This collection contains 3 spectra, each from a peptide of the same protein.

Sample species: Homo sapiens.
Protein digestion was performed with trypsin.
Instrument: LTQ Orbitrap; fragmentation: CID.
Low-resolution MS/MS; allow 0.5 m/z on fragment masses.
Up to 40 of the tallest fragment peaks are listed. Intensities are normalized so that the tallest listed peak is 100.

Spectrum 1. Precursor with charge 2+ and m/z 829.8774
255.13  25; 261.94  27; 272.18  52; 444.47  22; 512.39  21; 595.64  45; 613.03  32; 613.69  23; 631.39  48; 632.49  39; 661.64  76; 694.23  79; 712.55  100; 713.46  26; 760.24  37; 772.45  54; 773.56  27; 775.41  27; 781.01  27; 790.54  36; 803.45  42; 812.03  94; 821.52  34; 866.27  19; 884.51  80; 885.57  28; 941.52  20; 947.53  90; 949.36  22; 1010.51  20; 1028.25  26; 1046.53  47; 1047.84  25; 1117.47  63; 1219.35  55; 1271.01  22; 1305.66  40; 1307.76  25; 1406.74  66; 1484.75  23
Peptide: DHTSTAVGDGSSGSQPR (almost certain)
Marked peaks: 255.13 is y2-17; 272.18 is y2; 631.39 is y6; 712.55 is b7; 713.46 is b7 13C; 772.45 is y16^2; 775.41 is y8; 866.27 is b9-18; 884.51 is b9; 885.57 is b9 13C; 941.52 is b10; 947.53 is y10; 1010.51 is b11-18; 1046.53 is y11; 1117.47 is y12; 1305.66 is y14; 1406.74 is y15; 1484.75 is b16

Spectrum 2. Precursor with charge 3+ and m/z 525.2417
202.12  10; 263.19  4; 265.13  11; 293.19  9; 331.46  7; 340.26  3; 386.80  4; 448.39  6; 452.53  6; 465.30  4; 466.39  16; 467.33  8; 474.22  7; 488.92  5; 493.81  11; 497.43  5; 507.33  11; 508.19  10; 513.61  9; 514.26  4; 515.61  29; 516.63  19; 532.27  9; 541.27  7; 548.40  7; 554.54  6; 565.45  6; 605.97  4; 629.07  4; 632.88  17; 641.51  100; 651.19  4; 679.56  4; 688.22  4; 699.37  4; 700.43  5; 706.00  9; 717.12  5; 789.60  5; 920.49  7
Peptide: YESYHSQNVYQR (almost certain)
Marked peaks: 265.13 is a2; 293.19 is b2; 466.39 is y3; 507.33 is y8-18^2; 548.40 is y4-17; 565.45 is y4; 641.51 is y10^2; 679.56 is y5; 700.43 is b11^2; 706.00 is y11^2

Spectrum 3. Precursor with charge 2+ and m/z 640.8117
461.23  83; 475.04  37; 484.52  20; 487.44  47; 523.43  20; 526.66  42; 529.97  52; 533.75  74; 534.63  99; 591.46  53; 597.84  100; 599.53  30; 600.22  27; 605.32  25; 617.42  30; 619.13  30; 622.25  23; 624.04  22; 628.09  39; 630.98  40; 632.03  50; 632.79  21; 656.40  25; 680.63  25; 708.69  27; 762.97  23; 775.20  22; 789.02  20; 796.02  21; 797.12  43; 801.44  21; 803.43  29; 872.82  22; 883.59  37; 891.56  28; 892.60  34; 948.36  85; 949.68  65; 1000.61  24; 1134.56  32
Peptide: FGQGPFWGQEK (almost certain)
Marked peaks: 461.23 is y4; 475.04 is y8^2; 487.44 is b5; 617.42 is b6-17; 632.03 is prec-18^2; 803.43 is b7-17; 891.56 is y7; 948.36 is y8; 1134.56 is b10

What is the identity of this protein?
Exophilin-5 (EXPH5, Q8NEV8).